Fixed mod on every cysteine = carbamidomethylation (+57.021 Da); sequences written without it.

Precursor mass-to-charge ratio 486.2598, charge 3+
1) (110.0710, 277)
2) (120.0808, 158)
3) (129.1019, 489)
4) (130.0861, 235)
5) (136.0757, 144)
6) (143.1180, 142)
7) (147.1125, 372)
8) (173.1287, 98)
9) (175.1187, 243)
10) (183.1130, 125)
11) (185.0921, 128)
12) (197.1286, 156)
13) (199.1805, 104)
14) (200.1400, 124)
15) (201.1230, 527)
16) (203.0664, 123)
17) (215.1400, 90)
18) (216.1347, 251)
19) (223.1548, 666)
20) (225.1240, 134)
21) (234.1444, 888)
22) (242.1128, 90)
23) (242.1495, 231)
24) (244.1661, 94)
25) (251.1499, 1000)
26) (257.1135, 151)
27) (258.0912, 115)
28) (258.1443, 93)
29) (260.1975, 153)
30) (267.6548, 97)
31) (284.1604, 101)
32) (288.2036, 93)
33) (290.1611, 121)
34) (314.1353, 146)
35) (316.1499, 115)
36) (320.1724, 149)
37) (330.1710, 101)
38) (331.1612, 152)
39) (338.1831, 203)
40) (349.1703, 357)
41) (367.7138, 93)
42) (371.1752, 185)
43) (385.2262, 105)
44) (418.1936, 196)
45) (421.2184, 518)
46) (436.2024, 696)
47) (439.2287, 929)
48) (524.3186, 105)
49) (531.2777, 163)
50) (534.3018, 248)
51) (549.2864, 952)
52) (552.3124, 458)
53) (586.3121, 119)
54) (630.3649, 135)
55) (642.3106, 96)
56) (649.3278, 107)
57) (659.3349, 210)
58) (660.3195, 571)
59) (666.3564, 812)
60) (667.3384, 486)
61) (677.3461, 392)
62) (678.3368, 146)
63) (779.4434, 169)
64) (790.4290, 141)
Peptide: HISTLN(+0.98)IQLSDSK (95%)
Chemical formula: C62H105N17O23 | Calculated monoisotopic mass: 1455.7569 Da | Mass error: +0.4 ppm | Bond coverage: 11 of 12 | From protein: Myosin-11 (MYH11, P35749) | Location: 1365-1377 | Measured neutral mass: 1455.758 Da
Assigned peaks: imm. H at 110.07 | y1-H2O at 129.10 | y1-NH3 at 130.09 | y1 at 147.11 | int IS-CO at 173.13 | int IS-H2O at 183.11 | int TL-H2O at 197.13 | int IS at 201.12 | int SD at 203.07 | int TL at 215.14 | y2-H2O at 216.13 | a2 at 223.15 | y2 at 234.14 | int IQ at 242.15 | b2 at 251.15 | b5-H2O 2+ at 267.65 | int LSD at 316.15 | b3-H2O at 320.17 | y6-H2O 2+ at 330.17 | y3-H2O at 331.16 | b3 at 338.18 | y3 at 349.17 | y4-H2O at 418.19 | b4-H2O at 421.22 | y4 at 436.20 | b4 at 439.23 | a5 at 524.32 | y5-H2O at 531.28 | b5-H2O at 534.30 | y5 at 549.29 | b5 at 552.31 | b6-H2O at 649.33 | y6-H2O at 659.33 | y6-NH3 at 660.32 | b6 at 667.34 | y6 at 677.35 | y7 at 790.43

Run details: The sample was taken from Homo sapiens. Protease used: trypsin. Ions fragmented via HCD.